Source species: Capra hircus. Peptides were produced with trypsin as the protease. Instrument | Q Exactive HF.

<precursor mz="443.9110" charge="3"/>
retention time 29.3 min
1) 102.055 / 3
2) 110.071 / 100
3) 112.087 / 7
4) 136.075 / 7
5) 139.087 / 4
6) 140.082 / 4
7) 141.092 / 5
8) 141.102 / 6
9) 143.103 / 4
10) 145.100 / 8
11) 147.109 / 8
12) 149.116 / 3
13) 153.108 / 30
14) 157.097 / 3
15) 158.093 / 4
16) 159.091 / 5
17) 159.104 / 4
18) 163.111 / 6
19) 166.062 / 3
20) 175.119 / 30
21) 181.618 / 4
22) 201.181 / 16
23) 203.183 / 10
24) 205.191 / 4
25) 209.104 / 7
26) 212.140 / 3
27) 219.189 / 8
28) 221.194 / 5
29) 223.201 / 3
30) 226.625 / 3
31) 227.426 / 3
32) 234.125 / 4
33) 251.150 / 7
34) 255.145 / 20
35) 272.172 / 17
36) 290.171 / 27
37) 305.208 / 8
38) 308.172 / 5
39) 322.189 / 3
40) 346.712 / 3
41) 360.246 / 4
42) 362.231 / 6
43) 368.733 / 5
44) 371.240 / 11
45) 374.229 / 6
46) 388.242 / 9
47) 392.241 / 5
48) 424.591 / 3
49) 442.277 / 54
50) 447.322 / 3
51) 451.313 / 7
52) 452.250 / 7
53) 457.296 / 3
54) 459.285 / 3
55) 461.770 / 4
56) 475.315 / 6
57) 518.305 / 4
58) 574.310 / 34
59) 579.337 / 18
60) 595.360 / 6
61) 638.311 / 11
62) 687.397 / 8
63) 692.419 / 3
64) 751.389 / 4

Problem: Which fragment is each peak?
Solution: {"175.12": "y1", "272.17": "y2", "371.24": "y3", "442.28": "y4", "579.34": "y5", "290.17": "y5^2", "692.42": "y6", "346.71": "y6^2", "452.25": "b1", "638.31": "b3", "751.39": "b4", "158.09": "y1-17", "255.15": "y2-17", "459.29": "b2-64", "574.31": "b3-64", "687.40": "b4-64", "209.10": "internal HA", "251.15": "internal LH", "308.17": "internal HAV", "322.19": "internal LHA", "110.07": "immonium H", "112.09": "immonium R-17"}

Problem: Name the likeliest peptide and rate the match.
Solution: [iTRAQ8plex]-M[Oxidation]ADLHAVPR
How sure: firm

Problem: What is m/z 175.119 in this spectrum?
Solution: It is y1 at m/z 175.119: the last residue (R), charge 1+.

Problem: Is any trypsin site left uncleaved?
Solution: Missed sites: 0.